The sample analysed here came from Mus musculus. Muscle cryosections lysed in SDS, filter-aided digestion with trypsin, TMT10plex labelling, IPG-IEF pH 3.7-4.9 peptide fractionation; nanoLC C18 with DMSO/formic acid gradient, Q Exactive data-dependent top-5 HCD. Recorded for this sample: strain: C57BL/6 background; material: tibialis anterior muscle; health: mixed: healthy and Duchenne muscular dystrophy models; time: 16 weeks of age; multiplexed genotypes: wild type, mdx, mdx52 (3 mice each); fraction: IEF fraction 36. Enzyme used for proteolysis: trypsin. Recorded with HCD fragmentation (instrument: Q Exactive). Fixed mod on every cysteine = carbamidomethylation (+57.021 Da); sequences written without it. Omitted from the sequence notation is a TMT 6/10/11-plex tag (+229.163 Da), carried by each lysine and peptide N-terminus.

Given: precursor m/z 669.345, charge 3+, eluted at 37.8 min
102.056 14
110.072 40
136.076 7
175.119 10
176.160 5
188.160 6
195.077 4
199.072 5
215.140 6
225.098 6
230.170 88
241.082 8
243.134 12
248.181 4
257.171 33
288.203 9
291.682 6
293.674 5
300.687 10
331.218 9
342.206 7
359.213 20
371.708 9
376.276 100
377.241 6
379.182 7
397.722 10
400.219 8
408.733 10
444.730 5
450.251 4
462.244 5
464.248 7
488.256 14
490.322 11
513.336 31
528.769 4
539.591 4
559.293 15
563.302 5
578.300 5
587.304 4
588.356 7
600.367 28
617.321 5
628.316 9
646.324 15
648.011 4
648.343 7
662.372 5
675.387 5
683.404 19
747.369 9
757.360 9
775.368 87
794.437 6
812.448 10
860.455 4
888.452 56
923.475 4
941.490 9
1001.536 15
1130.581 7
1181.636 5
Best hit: EEASEILEEM[Oxidation]SHK
Match confidence: near certain, 99%
PTMs: oxidation on M10; Molecular formula: C79[13C]8H142N18[15N]2O31S; Calculated monoisotopic mass: 2005.0080 Da; Intensity explained: 77%; Backbone bonds with an ion: 11 of 12; Source protein: Dihydroxyacetone phosphate acyltransferase (Gnpat, P98192); Position in protein: 100-112
Interpreted peaks: [(102.056, "imm(E)"), (110.072, "imm(H)"), (215.140, "EI-28 internal"), (225.098, "SH internal"), (230.170, "tag ion"), (243.134, "EI internal"), (257.171, "y2^2+"), (291.682, "y3-18^2+"), (300.687, "y3^2+"), (331.218, "a1"), (359.213, "b1"), (376.276, "y1"), (488.256, "b2"), (513.336, "y2"), (559.293, "b3"), (600.367, "y3"), (628.316, "b4-18"), (646.324, "b4"), (648.011, "parent-64^3+"), (648.343, "parent-64^3+ M+1"), (683.404, "y4-64"), (747.369, "a5"), (757.360, "b5-18"), (775.368, "b5"), (812.448, "y5-64"), (860.455, "a6"), (888.452, "b6"), (941.490, "y6-64"), (1001.536, "b7"), (1130.581, "b8")]